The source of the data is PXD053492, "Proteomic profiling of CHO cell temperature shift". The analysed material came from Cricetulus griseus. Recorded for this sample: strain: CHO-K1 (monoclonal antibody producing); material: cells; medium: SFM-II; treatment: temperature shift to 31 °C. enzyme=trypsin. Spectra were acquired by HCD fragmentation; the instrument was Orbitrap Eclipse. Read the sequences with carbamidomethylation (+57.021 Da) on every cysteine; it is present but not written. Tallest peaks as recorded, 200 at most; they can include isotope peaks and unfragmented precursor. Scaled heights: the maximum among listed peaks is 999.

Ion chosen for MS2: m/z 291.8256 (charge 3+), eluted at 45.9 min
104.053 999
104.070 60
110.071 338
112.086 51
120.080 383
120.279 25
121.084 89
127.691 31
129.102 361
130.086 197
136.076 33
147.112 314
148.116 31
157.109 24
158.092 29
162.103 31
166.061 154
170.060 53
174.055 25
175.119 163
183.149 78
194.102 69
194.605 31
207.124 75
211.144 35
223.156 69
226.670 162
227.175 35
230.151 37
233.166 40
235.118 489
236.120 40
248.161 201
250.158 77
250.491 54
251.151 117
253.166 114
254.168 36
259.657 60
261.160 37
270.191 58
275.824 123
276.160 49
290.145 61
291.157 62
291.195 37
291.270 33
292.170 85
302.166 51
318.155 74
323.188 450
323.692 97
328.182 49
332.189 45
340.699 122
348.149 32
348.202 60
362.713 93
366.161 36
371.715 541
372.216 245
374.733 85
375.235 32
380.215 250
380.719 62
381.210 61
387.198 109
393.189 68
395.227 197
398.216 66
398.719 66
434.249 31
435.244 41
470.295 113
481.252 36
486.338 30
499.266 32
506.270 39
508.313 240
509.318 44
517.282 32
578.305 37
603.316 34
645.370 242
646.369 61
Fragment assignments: y1 at 147.11, y2 at 248.16, y3 at 395.23, y4 at 508.31, y5 at 645.37, y5++ at 323.19, y6++ at 371.72, b3 at 366.16, y1-H2O at 129.10, y1-NH3 at 130.09, y2-H2O at 230.15, y6-H2O++ at 362.71, b3-H2O at 348.15, internal PH-CO at 207.12, internal HL-CO at 223.16, internal LF-CO at 233.17, internal PH at 235.12, internal HL at 251.15, internal LF at 261.16, internal PHL at 348.20, internal HLF at 398.22, internal HLFT at 499.27, Imm-M at 104.05, Imm-H at 110.07, Imm-F at 120.08, Imm-F 13C at 121.08, y1 13C at 148.12, internal PH 13C at 236.12, y5++ 13C at 323.69, y6++ 13C at 372.22, y4 13C at 509.32, y5 13C at 646.37
Possible identities:
1. MPHLFTK (99%)
Modified residues: none | Mass error: -3.3 ppm | Intensity explained: 65% | Bond coverage: 6 of 6 | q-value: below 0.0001 | Protein match: Proteasome adapter and scaffold protein ECM29 (Ecpas, A0A9J7JAL6) | Organism: Cricetulus griseus | Order taken from the database: none